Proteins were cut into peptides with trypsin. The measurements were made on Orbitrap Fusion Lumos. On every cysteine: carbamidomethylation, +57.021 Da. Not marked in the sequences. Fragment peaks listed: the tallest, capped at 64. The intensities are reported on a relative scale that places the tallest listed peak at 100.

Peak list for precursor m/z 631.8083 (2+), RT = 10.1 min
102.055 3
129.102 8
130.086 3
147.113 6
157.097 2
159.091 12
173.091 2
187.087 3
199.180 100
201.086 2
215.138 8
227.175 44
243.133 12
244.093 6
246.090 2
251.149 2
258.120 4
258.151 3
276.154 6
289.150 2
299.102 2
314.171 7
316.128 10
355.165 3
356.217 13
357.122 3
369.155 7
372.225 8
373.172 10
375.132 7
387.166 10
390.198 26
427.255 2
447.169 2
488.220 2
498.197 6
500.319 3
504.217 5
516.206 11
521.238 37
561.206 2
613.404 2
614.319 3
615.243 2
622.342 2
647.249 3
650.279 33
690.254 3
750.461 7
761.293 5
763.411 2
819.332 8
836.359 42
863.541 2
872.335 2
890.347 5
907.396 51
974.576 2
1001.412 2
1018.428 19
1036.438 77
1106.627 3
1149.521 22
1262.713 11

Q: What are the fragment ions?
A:
Imm-E: 102.055
y1-H2O: 129.102
y1-NH3: 130.086
y1: 147.113
Imm-W: 159.091
EA-CO internal: 173.091
a2: 199.180
EA internal: 201.086
LE-CO internal: 215.138
b2: 227.175
LE internal: 243.133
NE internal: 244.093
MN internal: 246.090
y2: 276.154
LEA internal: 314.171
WE internal: 316.128
b3: 356.217
EMN-H2O internal: 357.122
EAW-H2O internal: 369.155
y3-NH3: 373.172
EMN internal: 375.132
EAW internal: 387.166
y3: 390.198
b4: 427.255
WEM internal: 447.169
EAWE internal: 516.206
y4: 521.238
y5: 650.279
y6-NH3: 819.332
y6: 836.359
y7: 907.396
y8-H2O: 1018.428
y8: 1036.438
y9: 1149.521

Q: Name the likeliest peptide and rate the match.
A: ILEAWEMNEK - very high

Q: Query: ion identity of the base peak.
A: The ion at m/z 199.180 is a2, corresponding to the first 2 residues (IL), charge 1+, minus CO.

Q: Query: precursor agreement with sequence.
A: Computed m/z 631.8079, giving +0.6 ppm error.